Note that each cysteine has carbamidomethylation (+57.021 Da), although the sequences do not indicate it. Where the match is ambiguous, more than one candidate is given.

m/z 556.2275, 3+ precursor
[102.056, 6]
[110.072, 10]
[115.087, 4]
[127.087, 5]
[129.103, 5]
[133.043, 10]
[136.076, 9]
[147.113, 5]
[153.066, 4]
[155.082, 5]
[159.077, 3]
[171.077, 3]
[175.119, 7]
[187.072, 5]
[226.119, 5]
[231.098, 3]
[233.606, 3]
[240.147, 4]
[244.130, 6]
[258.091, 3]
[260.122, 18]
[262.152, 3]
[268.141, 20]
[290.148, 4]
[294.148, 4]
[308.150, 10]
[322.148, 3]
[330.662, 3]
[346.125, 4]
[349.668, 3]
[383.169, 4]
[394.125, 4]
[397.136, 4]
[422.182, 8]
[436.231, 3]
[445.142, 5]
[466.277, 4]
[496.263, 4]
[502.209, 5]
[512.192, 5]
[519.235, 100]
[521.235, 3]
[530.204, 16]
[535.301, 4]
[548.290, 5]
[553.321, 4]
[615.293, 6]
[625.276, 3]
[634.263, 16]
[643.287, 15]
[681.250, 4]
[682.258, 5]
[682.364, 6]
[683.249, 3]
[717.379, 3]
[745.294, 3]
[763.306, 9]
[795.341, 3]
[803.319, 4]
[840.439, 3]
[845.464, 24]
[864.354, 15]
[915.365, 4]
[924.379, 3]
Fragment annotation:
175.119  y1
262.152  y2
422.182  y3
519.235  y4
260.122  y4^2
634.263  y5
763.306  y6
864.354  y7
383.169  b4
530.204  b5
643.287  b6
322.148  b6^2
803.319  b7
502.209  y4-NH3
745.294  y6-H2O
512.192  b5-H2O
625.276  b6-H2O
615.293  a6
231.098  internal TE
258.091  internal PC
346.125  internal TED
102.056  imm E
110.072  imm H
133.043  imm C(cam)
Candidate: GSHTM(+15.99)LCTEDPCSR, very high, 99%
Modifications: oxidation on M5
Molecular formula: C63H103N21O26S3
Error: +3.7 ppm
Backbone bonds with an ion: 10 of 13
Protein: Desmoglein-3 (DSG3, P32926)
Organism: Homo sapiens
Observed mass: 1665.661 Da

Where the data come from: This one is from Homo sapiens. Proteolysis: trypsin. Fragmentation type: HCD.